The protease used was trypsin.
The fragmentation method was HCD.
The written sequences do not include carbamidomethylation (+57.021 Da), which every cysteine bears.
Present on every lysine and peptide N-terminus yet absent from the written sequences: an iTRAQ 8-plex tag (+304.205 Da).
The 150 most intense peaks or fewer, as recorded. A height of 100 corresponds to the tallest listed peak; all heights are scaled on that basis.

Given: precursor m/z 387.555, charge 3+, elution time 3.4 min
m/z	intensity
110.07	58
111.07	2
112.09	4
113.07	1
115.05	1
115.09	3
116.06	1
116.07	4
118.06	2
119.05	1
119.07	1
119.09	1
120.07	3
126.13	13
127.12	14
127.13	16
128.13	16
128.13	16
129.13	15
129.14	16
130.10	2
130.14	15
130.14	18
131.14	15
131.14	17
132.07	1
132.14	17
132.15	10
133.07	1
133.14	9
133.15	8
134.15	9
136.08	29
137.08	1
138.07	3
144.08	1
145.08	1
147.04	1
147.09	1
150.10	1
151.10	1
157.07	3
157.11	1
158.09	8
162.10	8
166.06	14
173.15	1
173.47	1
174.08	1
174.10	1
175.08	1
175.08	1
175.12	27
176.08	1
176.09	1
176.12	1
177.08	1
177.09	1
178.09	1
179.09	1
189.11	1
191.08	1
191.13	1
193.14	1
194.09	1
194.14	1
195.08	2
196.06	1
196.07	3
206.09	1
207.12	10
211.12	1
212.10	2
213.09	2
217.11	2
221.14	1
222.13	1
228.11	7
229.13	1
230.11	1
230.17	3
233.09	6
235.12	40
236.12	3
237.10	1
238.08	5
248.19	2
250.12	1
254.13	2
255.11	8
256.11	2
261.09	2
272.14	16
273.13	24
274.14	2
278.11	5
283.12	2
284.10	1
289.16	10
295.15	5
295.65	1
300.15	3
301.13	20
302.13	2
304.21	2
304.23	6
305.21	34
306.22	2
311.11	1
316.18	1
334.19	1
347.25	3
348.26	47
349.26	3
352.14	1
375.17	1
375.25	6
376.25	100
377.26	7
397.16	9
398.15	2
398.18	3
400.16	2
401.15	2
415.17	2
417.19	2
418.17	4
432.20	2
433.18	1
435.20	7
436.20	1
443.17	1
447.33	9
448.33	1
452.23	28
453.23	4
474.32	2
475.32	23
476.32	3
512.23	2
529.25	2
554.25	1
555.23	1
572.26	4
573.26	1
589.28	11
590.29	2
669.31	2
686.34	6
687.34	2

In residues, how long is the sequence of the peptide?
7 residues.

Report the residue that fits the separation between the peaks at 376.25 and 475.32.
With a residue mass of 99.07, valine (V) matches the gap of 99.07.

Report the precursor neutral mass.
With 1.00728 as the proton mass, (m/z − 1.00728) × 3 = 1159.643 Da.

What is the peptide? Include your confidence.
AVPHYNR
Confidence: 99%

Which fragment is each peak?
110.07 immonium H; 111.07 immonium H+i; 112.09 immonium R-NH3; 136.08 immonium Y; 137.08 immonium Y+i; 157.11 y1-H2O; 158.09 y1-NH3; 175.12 y1; 176.12 y1+i; 207.12 int. PH-CO; 235.12 int. PH; 236.12 int. PH+i; 250.12 int. YN-CO; 272.14 y2-NH3; 273.13 int. HY-CO; 274.14 int. HY-CO+i; 278.11 int. YN; 289.16 y2; 295.15 y4²⁺; 295.65 y4²⁺+i; 301.13 int. HY; 302.13 int. HY+i; 305.21 cleaved tag; 306.22 cleaved tag+i; 334.19 int. VPH; 348.26 a1; 349.26 a1+i; 376.25 b1; 377.26 b1+i; 398.18 int. PHY; 415.17 int. HYN; 435.20 y3-NH3; 436.20 y3-NH3+i; 447.33 a2; 448.33 a2+i; 452.23 y3; 453.23 y3+i; 475.32 b2; 476.32 b2+i; 512.23 int. PHYN; 572.26 y4-NH3; 573.26 y4-NH3+i; 589.28 y4; 590.29 y4+i; 669.31 y5-NH3; 686.34 y5; 687.34 y5+i

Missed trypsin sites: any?
No.

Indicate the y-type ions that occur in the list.
y1, y2, y3, y4 and y5.

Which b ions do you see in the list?
b1 and b2.

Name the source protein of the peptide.
Large ribosomal subunit protein uL23 (RPL25, P04456), residues 50 to 56.